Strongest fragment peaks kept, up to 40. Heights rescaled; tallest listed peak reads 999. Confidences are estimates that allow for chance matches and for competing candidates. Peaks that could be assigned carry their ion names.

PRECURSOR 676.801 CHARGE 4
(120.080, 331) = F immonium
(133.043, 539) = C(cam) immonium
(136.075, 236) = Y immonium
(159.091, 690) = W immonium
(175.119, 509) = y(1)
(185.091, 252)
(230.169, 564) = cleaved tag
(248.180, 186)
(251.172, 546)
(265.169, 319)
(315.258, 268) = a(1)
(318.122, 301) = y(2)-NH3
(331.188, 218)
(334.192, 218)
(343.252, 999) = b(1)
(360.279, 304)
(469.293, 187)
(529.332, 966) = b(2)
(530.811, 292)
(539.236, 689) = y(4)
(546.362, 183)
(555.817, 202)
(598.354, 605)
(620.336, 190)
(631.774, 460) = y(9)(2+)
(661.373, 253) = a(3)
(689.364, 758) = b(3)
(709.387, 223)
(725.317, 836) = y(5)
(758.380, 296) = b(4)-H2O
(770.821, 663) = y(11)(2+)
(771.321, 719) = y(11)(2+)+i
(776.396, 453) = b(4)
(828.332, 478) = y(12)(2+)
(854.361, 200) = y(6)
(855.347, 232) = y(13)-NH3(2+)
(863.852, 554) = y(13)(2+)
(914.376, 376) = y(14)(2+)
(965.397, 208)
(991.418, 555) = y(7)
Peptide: (tmt)-LWC(cam)STTADYDRDHEWGFC(cam)R
Probability correct: 0.99
Molecular formula: C115[13C]4H167N32[15N]O36S2 | Theoretical neutral mass: 2703.1797 Da | Cleavages seen: 14 of 18 | Organism: Homo sapiens | Measured neutral mass: 2703.175 Da | Residues whose order the peaks leave open: Y9-D10, R11-D12, G16-C18

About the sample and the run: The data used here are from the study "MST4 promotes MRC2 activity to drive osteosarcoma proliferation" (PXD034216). Sampled organism(s): Homo sapiens. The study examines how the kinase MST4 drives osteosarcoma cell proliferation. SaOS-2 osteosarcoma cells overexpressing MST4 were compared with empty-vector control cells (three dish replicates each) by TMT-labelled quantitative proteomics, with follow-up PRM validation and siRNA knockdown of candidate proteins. The sample: strain: SaOS-2; material: osteosarcoma cells; tmt mix: MST4 overexpression and empty vector control, three replicates each. The enzyme used for digestion was trypsin. Data were collected with HCD fragmentation on Orbitrap Fusion.